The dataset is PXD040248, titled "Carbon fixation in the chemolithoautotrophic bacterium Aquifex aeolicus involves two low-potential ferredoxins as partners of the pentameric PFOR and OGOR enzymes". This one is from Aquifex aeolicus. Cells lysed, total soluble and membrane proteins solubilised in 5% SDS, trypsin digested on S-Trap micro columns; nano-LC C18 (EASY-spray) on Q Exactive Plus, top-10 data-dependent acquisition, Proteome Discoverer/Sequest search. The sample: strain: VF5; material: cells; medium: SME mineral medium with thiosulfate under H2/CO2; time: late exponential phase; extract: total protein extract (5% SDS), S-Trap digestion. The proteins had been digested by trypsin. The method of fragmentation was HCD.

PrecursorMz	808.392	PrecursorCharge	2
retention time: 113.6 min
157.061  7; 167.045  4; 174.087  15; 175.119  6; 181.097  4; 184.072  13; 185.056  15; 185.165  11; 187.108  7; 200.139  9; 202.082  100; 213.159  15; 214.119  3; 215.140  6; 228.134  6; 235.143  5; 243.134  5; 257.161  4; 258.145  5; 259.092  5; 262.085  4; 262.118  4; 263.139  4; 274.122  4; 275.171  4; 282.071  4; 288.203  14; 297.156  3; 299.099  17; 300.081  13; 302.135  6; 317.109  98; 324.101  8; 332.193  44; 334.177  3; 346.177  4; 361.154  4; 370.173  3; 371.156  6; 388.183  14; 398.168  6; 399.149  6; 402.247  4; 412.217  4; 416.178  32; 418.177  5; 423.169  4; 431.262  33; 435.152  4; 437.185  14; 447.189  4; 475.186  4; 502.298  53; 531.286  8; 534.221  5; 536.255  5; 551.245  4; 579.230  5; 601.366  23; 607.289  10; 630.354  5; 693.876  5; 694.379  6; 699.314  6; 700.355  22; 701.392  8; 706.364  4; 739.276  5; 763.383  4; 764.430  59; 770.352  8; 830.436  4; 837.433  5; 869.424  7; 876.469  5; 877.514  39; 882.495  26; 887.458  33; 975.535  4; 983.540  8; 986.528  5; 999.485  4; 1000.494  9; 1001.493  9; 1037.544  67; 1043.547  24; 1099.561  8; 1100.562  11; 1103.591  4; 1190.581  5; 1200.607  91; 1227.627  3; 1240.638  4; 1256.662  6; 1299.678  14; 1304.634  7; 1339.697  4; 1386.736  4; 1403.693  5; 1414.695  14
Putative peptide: NSDVYC[+57.0215]IYVAVGQK 99%
Calculated monoisotopic mass: 1614.7712 Da | Intensity explained: 65% | Bonds covered: 11 of 13 | Measured neutral mass: 1614.769 Da | Order not shown by the fragments: N1-S2, Q13-K14
Assigned peaks: 174.087 -> a2, 184.072 -> b2-H2O, 185.056 -> b2-NH3, 202.082 -> b2, 228.134 -> internal-AVG, 235.143 -> internal-VY-CO, 257.161 -> y2-H2O, 258.145 -> y2-NH3, 263.139 -> internal-VY, 274.122 -> internal-C[+57.0215]I, 275.171 -> y2, 299.099 -> b3-H2O, 300.081 -> b3-NH3, 302.135 -> internal-SDV, 317.109 -> b3, 324.101 -> internal-YC[+57.0215], 332.193 -> y3, 334.177 -> internal-YVA, 388.183 -> a4, 398.168 -> b4-H2O, 399.149 -> b4-NH3, 416.178 -> b4, 423.169 -> internal-VYC[+57.0215], 431.262 -> y4, 437.185 -> internal-YC[+57.0215]I, 502.298 -> y5, 536.255 -> internal-VYC[+57.0215]I, 601.366 -> y6, 739.276 -> b6, 764.430 -> y7, 877.514 -> y8, 1037.544 -> y9, 1200.607 -> y10, 1299.678 -> y11, 1414.695 -> y12